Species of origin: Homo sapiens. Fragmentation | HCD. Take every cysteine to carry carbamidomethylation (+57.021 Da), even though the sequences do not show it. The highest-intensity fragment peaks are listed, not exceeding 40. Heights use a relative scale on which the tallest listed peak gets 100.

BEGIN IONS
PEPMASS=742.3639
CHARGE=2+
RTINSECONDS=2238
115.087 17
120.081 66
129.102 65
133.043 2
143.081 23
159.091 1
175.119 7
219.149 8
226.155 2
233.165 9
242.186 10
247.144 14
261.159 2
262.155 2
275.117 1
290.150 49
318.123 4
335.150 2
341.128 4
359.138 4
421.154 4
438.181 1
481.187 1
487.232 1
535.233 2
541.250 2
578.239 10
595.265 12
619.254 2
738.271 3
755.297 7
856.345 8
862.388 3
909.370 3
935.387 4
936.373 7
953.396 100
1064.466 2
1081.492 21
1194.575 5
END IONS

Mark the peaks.
y_1: 175.119
y_2: 335.150
y_4: 595.265
y_5: 755.297
y_6: 856.345
y_7: 953.396
y_8: 1081.492
y_8++: 541.250
y_9: 1194.575
b_1: 143.081
b_2: 290.150
y_2-NH3: 318.123
y_3-NH3: 481.187
y_4-NH3: 578.239
y_5-NH3: 738.271
y_7-H2O: 935.387
y_7-NH3: 936.373
y_8-NH3: 1064.466
a_1: 115.087
a_2: 262.155
internal KP: 226.155
internal FI-CO: 233.165
internal IK: 242.186
internal FI: 261.159
internal PTC-H2O: 341.128
internal PTC: 359.138
internal CPY: 421.154
internal KPTC: 487.232
internal PTCPY: 619.254
imm(F): 120.081
imm(C(cam)): 133.043

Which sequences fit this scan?
(+43.01)-VFIKPTCPYCR 99%

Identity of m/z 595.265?
m/z 595.265 corresponds to y_4, i.e. the last 4 residues (PYCR), charge 1+.

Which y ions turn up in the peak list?
y1, y2, y4, y5, y6, y7, y8 and y9.